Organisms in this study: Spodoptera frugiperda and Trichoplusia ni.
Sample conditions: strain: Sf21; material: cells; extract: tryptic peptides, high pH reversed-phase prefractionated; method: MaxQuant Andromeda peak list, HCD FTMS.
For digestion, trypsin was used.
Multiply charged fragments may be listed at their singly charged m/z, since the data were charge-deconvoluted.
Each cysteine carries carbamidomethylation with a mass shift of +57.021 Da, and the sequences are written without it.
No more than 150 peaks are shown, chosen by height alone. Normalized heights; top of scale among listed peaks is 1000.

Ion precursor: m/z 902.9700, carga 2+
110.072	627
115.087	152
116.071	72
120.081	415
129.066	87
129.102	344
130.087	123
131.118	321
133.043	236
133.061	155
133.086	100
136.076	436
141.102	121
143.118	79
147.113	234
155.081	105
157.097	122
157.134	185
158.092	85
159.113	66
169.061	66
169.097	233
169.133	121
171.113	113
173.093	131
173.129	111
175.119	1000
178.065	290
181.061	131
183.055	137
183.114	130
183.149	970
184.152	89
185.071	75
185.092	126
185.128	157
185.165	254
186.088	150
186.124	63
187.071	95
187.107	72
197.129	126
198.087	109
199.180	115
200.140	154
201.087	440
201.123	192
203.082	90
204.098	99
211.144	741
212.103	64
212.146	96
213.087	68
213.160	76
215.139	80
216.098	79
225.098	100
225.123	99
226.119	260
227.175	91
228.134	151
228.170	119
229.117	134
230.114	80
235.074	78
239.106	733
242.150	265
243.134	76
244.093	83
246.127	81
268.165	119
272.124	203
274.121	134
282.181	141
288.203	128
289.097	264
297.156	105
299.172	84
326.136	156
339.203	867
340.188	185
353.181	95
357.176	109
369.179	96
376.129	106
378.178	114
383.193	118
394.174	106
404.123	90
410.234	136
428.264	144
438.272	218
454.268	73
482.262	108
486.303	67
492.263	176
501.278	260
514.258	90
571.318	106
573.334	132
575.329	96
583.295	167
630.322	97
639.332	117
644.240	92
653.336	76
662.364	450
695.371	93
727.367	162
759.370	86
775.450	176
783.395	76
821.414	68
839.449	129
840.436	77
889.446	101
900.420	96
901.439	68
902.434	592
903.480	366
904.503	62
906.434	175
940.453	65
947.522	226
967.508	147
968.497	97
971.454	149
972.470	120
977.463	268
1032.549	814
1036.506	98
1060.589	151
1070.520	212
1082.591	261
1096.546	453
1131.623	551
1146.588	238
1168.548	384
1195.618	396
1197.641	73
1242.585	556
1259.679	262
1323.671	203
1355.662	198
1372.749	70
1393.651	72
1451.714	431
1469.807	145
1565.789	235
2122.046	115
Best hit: AEAPLQVEQISFGIM(+15.99)R (prob. 99%)
Mods: oxidation on M15
Mass error: +3.6 ppm
Backbone bonds with an ion: 11 of 15
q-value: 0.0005
Measured neutral mass: 1803.925 Da
Residues the ladder does not order: A1-E2, I10-S11, G13-M15
Fragment ions: y1 = 175.119, y4 = 492.263, y5 = 639.332, y7 = 839.449, y8 = 967.508, y9 = 1096.546, y10 = 1195.618, y11 = 1323.671, b2 = 201.087, b3 = 272.124, b4 = 369.179, b5 = 482.262, y1-NH3 = 158.092, y4-CH4SO = 428.264, y5-CH4SO = 575.329, y6-CH4SO = 662.364, y7-CH4SO = 775.450, y9-CH4SO = 1032.549, y10-CH4SO = 1131.623, y11-CH4SO = 1259.679, y11-H2O++ = 653.336, y13-CH4SO = 1469.807, b8-NH3 = 821.414, a2 = 173.093, a5 = 454.268, immonium F = 120.081